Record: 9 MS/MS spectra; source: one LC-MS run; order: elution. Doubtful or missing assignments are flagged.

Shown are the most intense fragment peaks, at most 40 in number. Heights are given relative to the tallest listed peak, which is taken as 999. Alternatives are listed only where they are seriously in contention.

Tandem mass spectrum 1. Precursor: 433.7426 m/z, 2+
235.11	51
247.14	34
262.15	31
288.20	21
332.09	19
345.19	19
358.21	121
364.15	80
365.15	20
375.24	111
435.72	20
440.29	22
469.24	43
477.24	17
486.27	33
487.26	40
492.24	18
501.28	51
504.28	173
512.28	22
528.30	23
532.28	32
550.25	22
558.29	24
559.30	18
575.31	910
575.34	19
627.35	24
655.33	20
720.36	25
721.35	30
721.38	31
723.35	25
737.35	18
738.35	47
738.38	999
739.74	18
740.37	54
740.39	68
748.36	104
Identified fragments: {"y2": 262.15, "y3": 375.24, "y4": 504.28, "y5": 575.31, "y6": 738.38, "b4": 492.24, "y3-NH3": 358.21, "y4-H2O": 486.27, "y4-NH3": 487.26, "y5-NH3": 558.29, "y6-H2O": 720.36, "y6-NH3": 721.35, "b3-H2O": 345.19, "int YA": 235.11, "int YAE": 364.15, "int YAEL": 477.24}
Suggested sequence: KYAELSR
P(correct): 95%
Molecular formula: C38H63N11O12 | Backbone bonds with an ion: 5 of 6 | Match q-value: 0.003

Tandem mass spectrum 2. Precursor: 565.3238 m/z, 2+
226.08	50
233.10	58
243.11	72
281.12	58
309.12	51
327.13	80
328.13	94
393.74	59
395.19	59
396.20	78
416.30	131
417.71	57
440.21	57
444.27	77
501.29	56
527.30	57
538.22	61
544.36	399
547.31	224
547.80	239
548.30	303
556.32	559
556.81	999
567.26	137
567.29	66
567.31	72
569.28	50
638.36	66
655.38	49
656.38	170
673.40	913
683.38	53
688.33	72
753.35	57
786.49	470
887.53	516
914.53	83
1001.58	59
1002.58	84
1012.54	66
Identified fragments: {"y3": 416.30, "y4": 544.36, "y5": 673.40, "y6": 786.49, "y6 2+": 393.74, "y7": 887.53, "y7 2+": 444.27, "y8": 1001.58, "y8 2+": 501.29, "b2": 243.11, "y5-H2O": 655.38, "y5-NH3": 656.38, "b2-NH3": 226.08, "b3-NH3": 327.13, "b4-NH3": 440.21, "prec-H2O 2+": 556.32, "prec-NH3 2+": 556.81}
Suggested sequence: QNTLEQLKR
P(correct): 95%
Molecular formula: C47H84N16O16 | Backbone bonds with an ion: 6 of 8 | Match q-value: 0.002

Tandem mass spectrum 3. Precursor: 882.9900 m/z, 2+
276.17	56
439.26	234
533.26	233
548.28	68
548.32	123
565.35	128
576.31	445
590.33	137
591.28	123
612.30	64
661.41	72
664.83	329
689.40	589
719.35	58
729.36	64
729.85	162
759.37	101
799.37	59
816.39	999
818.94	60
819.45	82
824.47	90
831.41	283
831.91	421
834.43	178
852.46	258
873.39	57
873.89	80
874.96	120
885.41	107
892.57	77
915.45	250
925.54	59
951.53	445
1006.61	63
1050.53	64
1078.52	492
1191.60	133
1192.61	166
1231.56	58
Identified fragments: {"y5": 591.28, "y7": 759.37, "y15 2+": 818.94, "b5": 565.35, "b8": 892.57, "b9": 1006.61, "b5-NH3": 548.32}
Suggested sequence: KHSVLTILNPAPMSEK
P(correct): 70%
Also possible: none of these (prob. 30%)

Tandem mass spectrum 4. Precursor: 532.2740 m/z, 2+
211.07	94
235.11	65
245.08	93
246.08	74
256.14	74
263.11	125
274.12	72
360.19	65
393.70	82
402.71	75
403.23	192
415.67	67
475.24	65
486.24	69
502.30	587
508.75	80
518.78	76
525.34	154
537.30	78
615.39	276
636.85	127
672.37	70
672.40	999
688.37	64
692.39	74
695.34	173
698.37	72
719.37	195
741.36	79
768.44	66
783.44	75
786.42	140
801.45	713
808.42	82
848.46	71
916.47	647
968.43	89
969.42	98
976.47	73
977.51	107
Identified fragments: {"y3": 403.23, "y4": 502.30, "y5": 615.39, "y6": 672.40, "y7": 801.45, "y8": 916.47, "b2": 263.11, "y7-H2O": 783.44, "a2": 235.11, "int DE": 245.08}
Suggested sequence: FDEGIVLDR
P(correct): 99%
Molecular formula: C47H74N12O16 | Backbone bonds with an ion: 6 of 8 | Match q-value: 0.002

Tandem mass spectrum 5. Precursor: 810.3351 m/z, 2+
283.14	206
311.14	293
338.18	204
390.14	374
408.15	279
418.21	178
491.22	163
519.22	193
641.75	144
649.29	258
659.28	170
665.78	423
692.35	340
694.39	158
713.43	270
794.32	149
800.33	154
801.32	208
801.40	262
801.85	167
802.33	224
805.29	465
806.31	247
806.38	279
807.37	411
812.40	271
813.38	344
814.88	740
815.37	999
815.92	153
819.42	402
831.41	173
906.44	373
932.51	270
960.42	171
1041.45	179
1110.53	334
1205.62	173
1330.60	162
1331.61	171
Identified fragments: nothing assigned
Suggested sequence: no confident match

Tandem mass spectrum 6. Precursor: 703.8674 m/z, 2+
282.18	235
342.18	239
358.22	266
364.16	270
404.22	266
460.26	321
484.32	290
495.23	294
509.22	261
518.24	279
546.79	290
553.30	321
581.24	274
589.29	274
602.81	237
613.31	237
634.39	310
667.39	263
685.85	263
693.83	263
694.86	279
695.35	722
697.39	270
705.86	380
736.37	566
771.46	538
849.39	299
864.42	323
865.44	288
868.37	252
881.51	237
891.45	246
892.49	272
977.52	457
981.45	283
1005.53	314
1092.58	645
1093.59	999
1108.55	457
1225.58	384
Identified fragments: {"y5": 634.39, "y6": 771.46, "y8": 1005.53, "y9": 1092.58, "y9 2+": 546.79, "b8-NH3 2+": 509.22, "prec-H2O 2+": 694.86, "prec-NH3 2+": 695.35}
Suggested sequence: WQSSFHNFLLK
P(correct): 55%
Also possible: none of these (prob. 45%)

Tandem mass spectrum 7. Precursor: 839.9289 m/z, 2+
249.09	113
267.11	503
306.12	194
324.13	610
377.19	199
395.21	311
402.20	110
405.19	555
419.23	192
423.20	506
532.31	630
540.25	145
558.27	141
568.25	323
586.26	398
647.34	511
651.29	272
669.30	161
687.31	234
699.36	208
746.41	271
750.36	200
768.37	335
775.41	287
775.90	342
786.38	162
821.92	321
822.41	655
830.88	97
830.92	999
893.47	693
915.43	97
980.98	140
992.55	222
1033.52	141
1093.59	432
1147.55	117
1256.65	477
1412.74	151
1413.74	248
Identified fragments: nothing assigned
Suggested sequence: unknown

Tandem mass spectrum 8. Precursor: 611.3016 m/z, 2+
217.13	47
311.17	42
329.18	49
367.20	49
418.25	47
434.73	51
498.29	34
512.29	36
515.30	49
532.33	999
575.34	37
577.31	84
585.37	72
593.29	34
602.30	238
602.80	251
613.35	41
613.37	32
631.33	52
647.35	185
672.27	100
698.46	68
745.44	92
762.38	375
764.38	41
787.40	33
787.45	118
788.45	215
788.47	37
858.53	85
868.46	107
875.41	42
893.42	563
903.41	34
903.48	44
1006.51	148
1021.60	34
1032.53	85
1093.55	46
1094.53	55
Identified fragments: nothing assigned
Suggested sequence: no confident match

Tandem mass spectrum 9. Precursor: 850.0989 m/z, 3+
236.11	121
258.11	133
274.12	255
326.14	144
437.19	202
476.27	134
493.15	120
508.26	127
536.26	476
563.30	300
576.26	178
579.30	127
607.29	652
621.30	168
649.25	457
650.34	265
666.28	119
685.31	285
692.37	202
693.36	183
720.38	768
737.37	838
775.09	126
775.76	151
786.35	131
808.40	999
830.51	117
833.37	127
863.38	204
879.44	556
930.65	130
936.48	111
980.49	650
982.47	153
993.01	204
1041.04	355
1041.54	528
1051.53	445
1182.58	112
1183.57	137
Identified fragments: nothing assigned
Suggested sequence: no confident match
Several fragments fit a peptide of similar m/z: LC(cam)YVALDFEQEMATAASSSSLEK [z=3] - b2 274.12, b3 437.19, y4 476.27, b4 536.26, y5 563.30, b5 607.29, b6 720.38, y7 737.37, y8 808.40, y9 879.44, y10 980.49, b8 982.47, y11 1051.53

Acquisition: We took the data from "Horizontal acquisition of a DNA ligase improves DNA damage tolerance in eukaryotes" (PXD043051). Organism(s): Adineta vaga. The sample: material: whole animal soluble protein extract. Enzymatic digestion was performed using trypsin. The mass spectrometer was timsTOF Pro.